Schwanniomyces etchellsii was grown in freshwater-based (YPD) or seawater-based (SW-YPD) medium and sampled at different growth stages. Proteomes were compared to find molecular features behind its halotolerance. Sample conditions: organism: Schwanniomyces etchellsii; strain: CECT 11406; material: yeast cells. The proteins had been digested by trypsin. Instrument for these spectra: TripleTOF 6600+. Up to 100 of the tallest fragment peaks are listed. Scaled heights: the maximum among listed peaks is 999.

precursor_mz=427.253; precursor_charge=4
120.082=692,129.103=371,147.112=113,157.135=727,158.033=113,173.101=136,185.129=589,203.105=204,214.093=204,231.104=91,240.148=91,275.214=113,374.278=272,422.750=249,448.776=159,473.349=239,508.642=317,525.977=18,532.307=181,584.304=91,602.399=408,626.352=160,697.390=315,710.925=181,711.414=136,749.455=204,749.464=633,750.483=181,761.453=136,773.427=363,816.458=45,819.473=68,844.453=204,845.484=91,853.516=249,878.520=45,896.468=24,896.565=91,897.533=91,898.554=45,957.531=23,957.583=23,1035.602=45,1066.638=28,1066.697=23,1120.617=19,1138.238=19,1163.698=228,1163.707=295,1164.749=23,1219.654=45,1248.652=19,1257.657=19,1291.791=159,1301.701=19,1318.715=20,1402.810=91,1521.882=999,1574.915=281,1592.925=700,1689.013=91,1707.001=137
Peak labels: [(147.112, "y1"), (275.214, "y2"), (374.278, "y3"), (473.349, "y4"), (602.399, "y5"), (749.455, "y6"), (448.776, "y7^2"), (1066.638, "y9"), (1163.698, "y10"), (1291.791, "y11"), (710.925, "y12^2"), (1521.882, "y13"), (761.453, "y13^2"), (1592.925, "y14"), (185.129, "b2"), (697.390, "b7"), (957.531, "b9"), (129.103, "y1-H2O"), (878.520, "y7-H2O"), (1402.810, "y12-H2O"), (1574.915, "y14-H2O"), (157.135, "a2"), (422.750, "parent-H2O^4"), (120.082, "F immonium")]
Best hit: IATEKPGIFFEVVKK
Posterior probability: 0.99
Modifications: none
Chemical formula: C82H132N18O21
Cleavages seen: 14 of 14
Observed mass: 1704.983 Da
Stretches of unproven order: none